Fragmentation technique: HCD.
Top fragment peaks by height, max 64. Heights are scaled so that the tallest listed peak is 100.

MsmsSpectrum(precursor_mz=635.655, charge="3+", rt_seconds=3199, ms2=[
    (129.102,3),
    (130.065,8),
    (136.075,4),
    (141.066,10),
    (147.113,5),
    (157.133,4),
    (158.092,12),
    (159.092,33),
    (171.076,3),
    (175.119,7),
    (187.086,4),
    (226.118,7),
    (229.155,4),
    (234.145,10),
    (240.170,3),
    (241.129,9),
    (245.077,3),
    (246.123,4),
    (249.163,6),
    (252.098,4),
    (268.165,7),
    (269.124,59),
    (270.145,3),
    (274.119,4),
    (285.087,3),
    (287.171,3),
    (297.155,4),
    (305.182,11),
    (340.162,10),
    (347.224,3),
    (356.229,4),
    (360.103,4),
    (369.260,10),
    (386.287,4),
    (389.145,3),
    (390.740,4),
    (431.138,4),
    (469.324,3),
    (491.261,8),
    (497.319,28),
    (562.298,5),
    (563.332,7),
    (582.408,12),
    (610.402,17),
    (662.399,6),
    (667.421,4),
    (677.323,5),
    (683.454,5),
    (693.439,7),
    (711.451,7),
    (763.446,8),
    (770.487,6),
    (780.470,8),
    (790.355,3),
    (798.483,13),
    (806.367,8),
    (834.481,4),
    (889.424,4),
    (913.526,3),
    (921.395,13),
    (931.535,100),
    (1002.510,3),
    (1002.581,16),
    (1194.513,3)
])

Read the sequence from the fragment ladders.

Precursor record: m/z 635.655 | charge 3+ | neutral mass 1903.943 Da.

y series, read from the C-terminus, starting from water plus a proton (19.018):
y1 147.113: +128.095 = K
y2 234.145: +87.032 = S
y3 305.182: +71.037 = A
y4 491.261: +186.079 = W
y5 562.298: +71.037 = A
y6 677.323: +115.025 = D
y7 806.367: +129.044 = E
y8 921.395: +115.028 = D
y10 1194.513: +273.118 = a gap that may be C(+57.02) + L/I, or S + W (this step gives no order)
MH+ exceeds the last y ion by 710.44, corresponding to residues not identified by this step

Series: b; read from: N-terminus; start: a proton (1.007):
b(n) 369.260: +368.253 = residues not identified by this step
b(n) 497.319: +128.059 = Q
b(n) 610.402: +113.083 = L/I
b(n) 711.451: +101.049 = T
b(n) 798.483: +87.032 = S

Given the precursor mass, the b ion at 798.483 and the y ion at 921.395 break bonds that are 186.08 apart: W

Result: [368.253 Da]QLTSWDEDAWASK, incomplete where a mass is shown. L stands for leucine or isoleucine, which have the same mass.

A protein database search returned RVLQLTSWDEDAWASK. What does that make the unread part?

368.253: RVL, 368.254 by calculation
Total: 1903.943 Da calculated, 1903.943 Da from the precursor.

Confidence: very high, 99%
Marked peaks: imm(W) 159.092 | b4 497.319 | b5 610.402 | y8 921.395 | b7 798.483 | a5 582.408 | y3 305.182 | b3 369.260 | y2 234.145 | y4 491.261 | y7 806.367 | b7-H2O 780.470 | b6 711.451 | b6-H2O 693.439 | a7 770.487 | b4 2+ 249.163 | y6 677.323 | y5 562.298 | a6 683.454 | y1 147.113 | b6 2+ 356.229 | int(DED) 360.103 | b7-H2O 2+ 390.740 | int(DEDA) 431.138 | y10 1194.513 | y1-H2O 129.102 | a4 469.324 | b6-H2O 2+ 347.224 | y3-H2O 287.171 | int(SWD) 389.145